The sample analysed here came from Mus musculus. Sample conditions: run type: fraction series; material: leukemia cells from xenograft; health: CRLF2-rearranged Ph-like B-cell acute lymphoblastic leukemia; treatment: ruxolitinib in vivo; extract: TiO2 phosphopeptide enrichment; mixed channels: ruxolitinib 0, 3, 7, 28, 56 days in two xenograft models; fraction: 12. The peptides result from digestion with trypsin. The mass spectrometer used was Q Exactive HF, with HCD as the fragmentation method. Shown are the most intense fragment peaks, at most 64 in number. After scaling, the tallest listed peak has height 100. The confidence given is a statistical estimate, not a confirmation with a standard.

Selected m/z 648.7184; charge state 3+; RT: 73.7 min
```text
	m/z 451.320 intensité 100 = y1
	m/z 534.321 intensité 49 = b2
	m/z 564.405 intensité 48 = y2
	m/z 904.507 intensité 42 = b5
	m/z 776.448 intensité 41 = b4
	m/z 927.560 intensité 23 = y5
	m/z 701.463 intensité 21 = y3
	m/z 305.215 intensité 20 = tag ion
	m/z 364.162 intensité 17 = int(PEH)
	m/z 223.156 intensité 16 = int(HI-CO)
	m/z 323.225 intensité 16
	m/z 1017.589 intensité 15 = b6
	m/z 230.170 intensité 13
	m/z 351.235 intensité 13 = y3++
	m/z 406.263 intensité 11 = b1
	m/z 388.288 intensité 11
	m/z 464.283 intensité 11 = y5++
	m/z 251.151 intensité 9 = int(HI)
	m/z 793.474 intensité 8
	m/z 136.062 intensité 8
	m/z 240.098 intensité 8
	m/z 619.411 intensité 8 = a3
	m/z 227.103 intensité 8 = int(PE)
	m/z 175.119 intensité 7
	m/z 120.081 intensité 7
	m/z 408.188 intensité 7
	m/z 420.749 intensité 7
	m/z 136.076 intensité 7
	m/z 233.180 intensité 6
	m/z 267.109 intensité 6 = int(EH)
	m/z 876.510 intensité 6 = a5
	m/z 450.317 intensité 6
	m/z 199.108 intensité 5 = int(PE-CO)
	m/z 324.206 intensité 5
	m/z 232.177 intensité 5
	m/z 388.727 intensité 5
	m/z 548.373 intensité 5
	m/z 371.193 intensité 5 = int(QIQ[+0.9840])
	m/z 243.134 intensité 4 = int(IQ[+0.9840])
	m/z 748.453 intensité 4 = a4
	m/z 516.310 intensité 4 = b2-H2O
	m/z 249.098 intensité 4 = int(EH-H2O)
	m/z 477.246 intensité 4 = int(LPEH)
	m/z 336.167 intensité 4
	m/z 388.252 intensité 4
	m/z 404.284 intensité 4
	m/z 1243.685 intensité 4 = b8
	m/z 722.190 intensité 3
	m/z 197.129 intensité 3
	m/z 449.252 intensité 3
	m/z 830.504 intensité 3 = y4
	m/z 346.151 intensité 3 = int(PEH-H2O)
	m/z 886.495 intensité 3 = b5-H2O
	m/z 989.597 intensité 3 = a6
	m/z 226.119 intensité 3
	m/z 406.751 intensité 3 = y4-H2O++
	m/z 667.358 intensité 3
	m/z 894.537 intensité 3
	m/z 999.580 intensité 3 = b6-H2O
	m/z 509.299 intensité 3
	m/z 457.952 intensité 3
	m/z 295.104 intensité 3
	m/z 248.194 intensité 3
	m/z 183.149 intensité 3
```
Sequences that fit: {"[+304.2071]-TQIQ[+0.9840]QLPEHIK[+304.2071]": "99%"}
PTMs: a TMTpro tag on the N-terminus, deamidation on Q4 and a TMTpro tag on K11
Chemical formula: C75[13C]14H148N18[15N]4O25
Calculated mass: 1943.1337 Da
Error: -0.2 ppm
Matched intensity: 75%
Cleavages seen: 9 of 10
Source protein: Small ribosomal subunit protein uS10m (Mrps10, Q80ZK0)
Protein positions: 134-144
Organism: Mus musculus
Order not fixed by the main ion series: I3-Q4